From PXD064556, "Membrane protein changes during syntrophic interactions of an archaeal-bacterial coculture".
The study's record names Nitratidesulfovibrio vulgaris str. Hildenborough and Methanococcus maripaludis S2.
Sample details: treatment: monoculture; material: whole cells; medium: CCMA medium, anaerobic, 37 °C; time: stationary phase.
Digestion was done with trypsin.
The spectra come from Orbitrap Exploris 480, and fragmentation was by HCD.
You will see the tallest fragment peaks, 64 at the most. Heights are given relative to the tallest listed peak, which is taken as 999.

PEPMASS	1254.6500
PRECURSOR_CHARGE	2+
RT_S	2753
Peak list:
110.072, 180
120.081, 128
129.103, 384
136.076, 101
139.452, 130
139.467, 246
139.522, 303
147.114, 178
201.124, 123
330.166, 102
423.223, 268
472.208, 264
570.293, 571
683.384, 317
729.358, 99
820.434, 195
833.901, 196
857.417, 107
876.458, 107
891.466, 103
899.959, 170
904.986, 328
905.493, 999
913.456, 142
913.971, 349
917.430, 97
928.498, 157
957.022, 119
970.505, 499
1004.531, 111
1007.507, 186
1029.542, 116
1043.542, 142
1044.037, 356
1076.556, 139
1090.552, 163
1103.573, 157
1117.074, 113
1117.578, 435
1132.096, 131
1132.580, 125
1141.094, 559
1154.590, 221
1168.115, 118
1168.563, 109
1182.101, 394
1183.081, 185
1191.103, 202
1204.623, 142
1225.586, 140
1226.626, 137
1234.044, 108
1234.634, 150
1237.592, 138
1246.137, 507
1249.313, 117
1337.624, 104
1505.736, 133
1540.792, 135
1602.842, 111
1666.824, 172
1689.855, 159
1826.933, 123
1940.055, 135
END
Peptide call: IDENIDGVITYRDLAHLFFEK
Estimated probability: 0.75
Alternative assignments: IDENIDGVITYRDLAHIFFEK (prob. 0.10)
Fragment matches under the best match: 110.072 = immonium H, 120.081 = immonium F, 129.103 = y1-H2O, 136.076 = immonium Y, 147.114 = y1, 201.124 = a2, 330.166 = a3, 423.223 = y3, 472.208 = b4, 570.293 = y4, 683.384 = y5, 820.434 = y6, 891.466 = y7, 904.986 = y15 2+, 913.456 = b16 2+, 1043.542 = b18 2+, 1117.074 = b19 2+, 1246.137 = p-NH3 2+
Looks chimeric with: ISEEDLKITIDGENVTLDLPENTAFMQNLQM(+15.99)VK, charge 3, m/z 1255.63; its peaks: 876.458 = y7, 928.498 = b8, 1007.507 = y8, 1029.542 = b9